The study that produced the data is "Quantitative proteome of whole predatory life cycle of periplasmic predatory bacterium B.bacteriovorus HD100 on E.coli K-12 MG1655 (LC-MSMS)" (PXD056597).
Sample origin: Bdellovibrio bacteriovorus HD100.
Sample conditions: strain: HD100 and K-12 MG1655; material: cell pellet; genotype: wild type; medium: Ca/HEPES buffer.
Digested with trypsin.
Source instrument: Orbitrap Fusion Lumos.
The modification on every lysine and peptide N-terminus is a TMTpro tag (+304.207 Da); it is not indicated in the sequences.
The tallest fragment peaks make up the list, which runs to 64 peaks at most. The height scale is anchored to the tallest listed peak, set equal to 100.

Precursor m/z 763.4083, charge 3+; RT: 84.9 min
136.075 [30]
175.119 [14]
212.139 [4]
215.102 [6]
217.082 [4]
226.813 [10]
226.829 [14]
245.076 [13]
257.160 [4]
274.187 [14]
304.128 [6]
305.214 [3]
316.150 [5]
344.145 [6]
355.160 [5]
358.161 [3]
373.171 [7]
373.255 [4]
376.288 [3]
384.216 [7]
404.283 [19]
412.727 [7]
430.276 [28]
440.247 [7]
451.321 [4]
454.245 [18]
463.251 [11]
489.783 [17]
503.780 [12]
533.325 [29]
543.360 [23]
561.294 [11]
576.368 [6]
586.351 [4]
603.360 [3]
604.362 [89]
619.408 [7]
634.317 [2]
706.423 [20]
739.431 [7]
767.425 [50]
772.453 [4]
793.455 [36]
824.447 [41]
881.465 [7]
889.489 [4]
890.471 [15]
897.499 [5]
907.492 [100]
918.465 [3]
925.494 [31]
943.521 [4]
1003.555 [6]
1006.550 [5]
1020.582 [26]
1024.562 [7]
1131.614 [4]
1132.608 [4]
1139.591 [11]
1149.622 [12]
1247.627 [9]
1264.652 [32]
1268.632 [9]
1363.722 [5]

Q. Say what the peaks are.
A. immonium Y (136.08), y1 (175.12), VD internal (215.10), DE-CO internal (217.08), DE internal (245.08), y2-NH3 (257.16), y2 (274.19), intact tag (305.21), TVD internal (316.15), VDE internal (344.15), DEL internal (358.16), GTVD internal (373.17), y3 (373.26), a1 (376.29), b1 (404.28), y4 (430.28), b2 (533.33), y5 (543.36), a3 (576.37), b3-H2O (586.35), b3 (604.36), y6 (706.42), a4 (739.43), b4 (767.43), y7 (793.46), b5 (824.45), y8-H2O (889.49), y8-NH3 (890.47), a6 (897.50), y8 (907.49), b6 (925.49), y9-NH3 (1003.56), b7-H2O (1006.55), y9 (1020.58), b7 (1024.56), y10-H2O (1131.61), y10-NH3 (1132.61), b8 (1139.59), y10 (1149.62), y11-NH3 (1247.63), y11 (1264.65), b9 (1268.63), y12 (1363.72)

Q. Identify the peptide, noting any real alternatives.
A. VEAYGTVDELNSYLGVVR (99%)